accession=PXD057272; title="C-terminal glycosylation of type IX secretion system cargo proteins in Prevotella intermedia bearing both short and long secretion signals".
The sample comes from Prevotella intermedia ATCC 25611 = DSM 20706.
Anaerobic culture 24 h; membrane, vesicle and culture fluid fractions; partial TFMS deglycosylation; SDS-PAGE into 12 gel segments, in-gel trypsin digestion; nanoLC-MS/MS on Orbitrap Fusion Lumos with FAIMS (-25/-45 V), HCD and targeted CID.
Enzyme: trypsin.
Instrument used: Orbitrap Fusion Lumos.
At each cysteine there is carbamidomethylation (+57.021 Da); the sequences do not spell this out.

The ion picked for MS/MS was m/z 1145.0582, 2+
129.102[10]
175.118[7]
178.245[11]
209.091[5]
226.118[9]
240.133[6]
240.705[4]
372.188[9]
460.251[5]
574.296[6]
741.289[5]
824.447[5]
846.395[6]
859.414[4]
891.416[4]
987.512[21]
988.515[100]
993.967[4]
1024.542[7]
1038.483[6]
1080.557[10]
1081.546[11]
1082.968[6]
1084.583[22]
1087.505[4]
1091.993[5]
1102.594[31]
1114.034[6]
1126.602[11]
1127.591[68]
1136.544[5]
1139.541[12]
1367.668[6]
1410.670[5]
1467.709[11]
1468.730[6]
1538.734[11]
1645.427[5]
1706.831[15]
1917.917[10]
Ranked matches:
1) NKEPNPAATNITFTSENPSTR | 99%
Mods: none | Monoisotopic mass: 2288.1033 Da | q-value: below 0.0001 | Order taken from the database: N1-E3, P4-N5, P6-A7, T9-I11, T14-E16, P18-T20
Assignments: 175.118 (y1) | 226.118 (b2-NH3) | 240.133 (internal-PAA) | 372.188 (b3) | 460.251 (y4) | 574.296 (y5) | 891.416 (y8) | 1038.483 (y9) | 1136.544 (precursor-NH3²⁺) | 1139.541 (y10) | 1467.709 (y13) | 1538.734 (y14) | 1706.831 (y16) | 1917.917 (y18)